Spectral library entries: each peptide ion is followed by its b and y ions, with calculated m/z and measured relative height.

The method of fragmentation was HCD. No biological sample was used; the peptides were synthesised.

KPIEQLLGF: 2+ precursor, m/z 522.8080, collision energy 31
166.086 <869> y1
223.108 <901> y2
226.155 <35> b2
298.674 <44> b5++
336.192 <51> y3
339.239 <109> b3
355.216 <28> b6++
596.340 <340> b5
709.424 <1000> b6
822.508 <729> b7
879.530 <327> b8

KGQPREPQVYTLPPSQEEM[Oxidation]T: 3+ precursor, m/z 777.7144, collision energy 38
120.066 <229> y1
186.124 <72> b2
267.101 <770> y2
314.182 <153> b3
348.693 <70> b6++
396.144 <95> y3
397.219 <184> b7++
461.249 <834> b8++
510.783 <663> b9++
567.336 <121> b5
592.315 <433> b10++
642.838 <674> b11++
696.379 <326> b6
699.380 <1000> b12++
747.907 <98> b13++
921.490 <311> b8
934.382 <332> y8
1009.480 <507> y17++
1020.559 <264> b9
1183.622 <84> b10
1284.670 <77> b11
1397.754 <241> b12

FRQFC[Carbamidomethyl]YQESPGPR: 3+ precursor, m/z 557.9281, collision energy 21
152.592 <34> b2++
175.119 <102> y1
213.627 <247> y4++
257.143 <100> y5++
304.177 <93> b2
370.171 <307> b5++
426.246 <863> y4
432.235 <114> b3
451.703 <203> b6++
467.225 <182> y8++
513.278 <642> y5
515.732 <595> b7++
579.304 <105> b4
580.253 <441> b8++
623.769 <320> b9++
642.321 <1000> y6
739.334 <345> b5
770.379 <318> y7
902.398 <304> b6
933.442 <120> y8
1030.456 <110> b7

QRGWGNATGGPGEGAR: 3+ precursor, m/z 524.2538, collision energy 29
175.119 <141> y1
293.651 <501> y6++
303.178 <148> y3
322.162 <101> y7++
350.170 <108> b6++
350.672 <75> y8++
385.688 <135> b7++
401.196 <123> y9++
436.212 <167> b8++
464.723 <77> b9++
489.242 <411> y5
493.234 <150> b10++
493.736 <109> y11++
528.268 <75> b4
585.289 <113> b5
586.294 <427> y6
643.316 <286> y7
699.332 <288> b6
700.337 <1000> y8
770.369 <227> b7
801.385 <291> y9
871.417 <90> b8
872.422 <94> y10
985.460 <86> b10